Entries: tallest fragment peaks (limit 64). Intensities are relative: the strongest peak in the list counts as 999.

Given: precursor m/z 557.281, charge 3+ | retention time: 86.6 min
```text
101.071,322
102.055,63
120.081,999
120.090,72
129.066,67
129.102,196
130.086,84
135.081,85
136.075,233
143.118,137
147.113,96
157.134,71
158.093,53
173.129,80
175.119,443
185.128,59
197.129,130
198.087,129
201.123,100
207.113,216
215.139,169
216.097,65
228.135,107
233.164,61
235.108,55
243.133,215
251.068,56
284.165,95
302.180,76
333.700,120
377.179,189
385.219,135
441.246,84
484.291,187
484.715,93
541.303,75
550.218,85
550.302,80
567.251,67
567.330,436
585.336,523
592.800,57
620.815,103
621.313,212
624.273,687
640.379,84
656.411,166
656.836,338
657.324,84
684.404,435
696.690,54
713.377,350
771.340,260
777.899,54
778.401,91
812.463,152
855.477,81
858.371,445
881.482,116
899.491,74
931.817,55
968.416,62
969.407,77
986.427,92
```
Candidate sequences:
- RLDVTVQSFGW(kyn)SDR | good
PTMs: oxidation to kynurenine on W11; Elemental formula: C72H112N22O24; Monoisotopic mass: 1668.8220 Da; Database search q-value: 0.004; Observed mass: 1668.821 Da; Order not shown by the fragments: R1-D3, S12-D13
Interpreted peaks:
y1	175.119
y3	377.179
y4	567.251
y5	624.273
y6	771.340
y7	858.371
y8	986.427
b3	385.219
b4	484.291
b5	585.336
b6	684.404
b7	812.463
b8	899.491
y1-17	158.093
y8-18	968.416
y8-17	969.407
y8-18(2+)	484.715
b5-18	567.330
b5-18(2+)	284.165
b6-18(2+)	333.700
b8-18	881.482
b8-18(2+)	441.246
a6	656.411
VT-28 internal	173.129
QS-18 internal	198.087
VT internal	201.123
SF-28 internal	207.113
QS internal	216.097
VQ internal	228.135
SF internal	235.108
Imm-Q	101.071
Imm-F	120.081

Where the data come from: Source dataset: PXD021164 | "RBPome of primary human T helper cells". organism=Homo sapiens. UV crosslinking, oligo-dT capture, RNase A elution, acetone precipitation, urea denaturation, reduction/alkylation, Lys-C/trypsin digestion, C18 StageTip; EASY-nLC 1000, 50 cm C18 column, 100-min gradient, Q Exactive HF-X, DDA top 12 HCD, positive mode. Experimental condition: material: CD4+ T helper cells (TH0 culture); treatment: UV crosslinking; extract: oligo-dT RNA interactome capture eluate, RNase treated. enzyme=trypsin. Fragmentation | HCD.